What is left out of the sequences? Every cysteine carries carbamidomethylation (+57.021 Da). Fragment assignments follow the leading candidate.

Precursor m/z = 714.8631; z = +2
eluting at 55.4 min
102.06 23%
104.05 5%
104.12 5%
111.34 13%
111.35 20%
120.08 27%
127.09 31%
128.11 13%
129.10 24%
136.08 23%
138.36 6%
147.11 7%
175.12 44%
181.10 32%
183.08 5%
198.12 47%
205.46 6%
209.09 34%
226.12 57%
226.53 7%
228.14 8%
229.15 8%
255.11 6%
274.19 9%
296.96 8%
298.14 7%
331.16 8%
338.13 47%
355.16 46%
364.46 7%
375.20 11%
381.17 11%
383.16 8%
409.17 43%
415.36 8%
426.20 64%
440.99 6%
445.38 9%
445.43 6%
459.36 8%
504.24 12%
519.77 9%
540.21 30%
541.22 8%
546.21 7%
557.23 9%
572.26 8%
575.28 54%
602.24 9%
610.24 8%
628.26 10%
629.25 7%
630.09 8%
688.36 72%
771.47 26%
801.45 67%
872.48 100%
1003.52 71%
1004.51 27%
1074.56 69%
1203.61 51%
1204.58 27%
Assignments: y1 +R at 175.12, y3 +AE at 375.20, y4 +E at 504.24, y5 +A at 575.28, y6 +L at 688.36, y7 +L at 801.45, y8 +A at 872.48, y9 +M at 1003.52, y10 +A at 1074.56, b2 +[Delta:H(2)C(2)]-QA at 226.12, b3 +E at 355.16, b4 +A at 426.20, b5 +M at 557.23, b2-NH3 at 209.09, b3-NH3 at 338.13, b4-NH3 at 409.17, b5-NH3 at 540.21, a1 at 127.09, a2 at 198.12, immonium E at 102.06, immonium M at 104.05
Likeliest peptide: [Delta:H(2)C(2)]-QAEAMALLAEAER [0.70]
Observed mass: 1427.712 Da

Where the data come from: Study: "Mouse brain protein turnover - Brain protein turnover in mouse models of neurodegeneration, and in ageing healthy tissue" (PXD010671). Source organism: Mus musculus. Experimental condition: medium: heavy lysine (13C6-lysine) diet. Digest: trypsin. Instrument: Q Exactive (fragmentation by HCD).